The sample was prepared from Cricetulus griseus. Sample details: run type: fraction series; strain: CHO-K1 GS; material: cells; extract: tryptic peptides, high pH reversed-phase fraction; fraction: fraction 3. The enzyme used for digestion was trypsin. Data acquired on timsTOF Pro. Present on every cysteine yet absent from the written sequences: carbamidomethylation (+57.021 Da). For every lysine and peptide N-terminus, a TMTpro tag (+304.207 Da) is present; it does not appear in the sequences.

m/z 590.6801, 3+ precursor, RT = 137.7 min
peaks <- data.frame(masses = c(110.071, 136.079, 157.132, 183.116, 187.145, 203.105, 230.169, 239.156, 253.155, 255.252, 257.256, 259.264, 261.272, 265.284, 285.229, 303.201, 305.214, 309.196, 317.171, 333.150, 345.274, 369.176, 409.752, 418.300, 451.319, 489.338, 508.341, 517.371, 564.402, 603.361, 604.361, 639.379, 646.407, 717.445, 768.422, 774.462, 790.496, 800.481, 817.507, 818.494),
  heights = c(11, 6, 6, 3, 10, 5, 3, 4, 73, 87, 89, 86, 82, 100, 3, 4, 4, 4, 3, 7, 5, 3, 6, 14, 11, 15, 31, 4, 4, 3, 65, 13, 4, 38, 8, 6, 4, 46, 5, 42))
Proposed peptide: IADLTLAEMGK - high, 99%
Intensity explained: 31%
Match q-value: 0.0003
Residues the ladder does not order: L6-A7
Peak annotations:
ion	m/z
y1	451.319
y2	508.341
y3	639.379
y4	768.422
b1	418.300
b2	489.338
b3	604.361
b4	717.445
b5	818.494
b5-H2O	800.481
a5	790.496
tag ion	305.214